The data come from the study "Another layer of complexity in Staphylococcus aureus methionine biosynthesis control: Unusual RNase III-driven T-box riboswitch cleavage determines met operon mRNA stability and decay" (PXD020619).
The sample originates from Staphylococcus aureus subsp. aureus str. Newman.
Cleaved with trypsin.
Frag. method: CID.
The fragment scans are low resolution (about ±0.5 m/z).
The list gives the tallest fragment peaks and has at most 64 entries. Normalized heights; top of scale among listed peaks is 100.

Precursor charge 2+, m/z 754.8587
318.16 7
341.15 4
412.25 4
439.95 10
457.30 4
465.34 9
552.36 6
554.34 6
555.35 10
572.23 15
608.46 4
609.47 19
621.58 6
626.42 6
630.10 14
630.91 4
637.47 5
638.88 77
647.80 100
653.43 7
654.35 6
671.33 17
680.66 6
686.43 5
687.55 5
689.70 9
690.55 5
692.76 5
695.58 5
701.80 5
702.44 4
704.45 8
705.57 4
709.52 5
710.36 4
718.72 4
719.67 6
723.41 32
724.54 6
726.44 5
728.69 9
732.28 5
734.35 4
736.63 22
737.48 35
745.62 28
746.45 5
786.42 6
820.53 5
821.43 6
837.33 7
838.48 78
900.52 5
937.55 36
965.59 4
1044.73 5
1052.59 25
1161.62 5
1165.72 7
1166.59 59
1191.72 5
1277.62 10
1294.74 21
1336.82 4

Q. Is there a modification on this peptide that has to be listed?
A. Yes, this peptide has a heavy SILAC label on K13.

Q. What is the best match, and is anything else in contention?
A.
* TLQNDVDNGSFYK(+8) (confidence 99%)

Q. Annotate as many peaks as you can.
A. {"y_2": 318.16, "b_4": 457.30, "y_3": 465.34, "y_4": 552.36, "b_5-H2O": 554.34, "b_5-NH3": 555.35, "b_5": 572.23, "y_5": 609.47, "y_11-H2O(2+)": 638.88, "y_11(2+)": 647.80, "b_6-H2O": 653.43, "b_6": 671.33, "y_12(2+)": 704.45, "y_6": 723.41, "y_6 13C": 724.54, "b_7": 786.42, "y_7-H2O": 820.53, "y_7-NH3": 821.43, "y_7": 838.48, "b_8": 900.52, "y_8": 937.55, "y_9": 1052.59, "y_10": 1166.59, "b_11": 1191.72, "y_11-NH3": 1277.62, "y_11": 1294.74}

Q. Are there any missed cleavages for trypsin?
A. Zero missed sites.

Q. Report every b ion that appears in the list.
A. b4, b5, b6, b7, b8 and b11.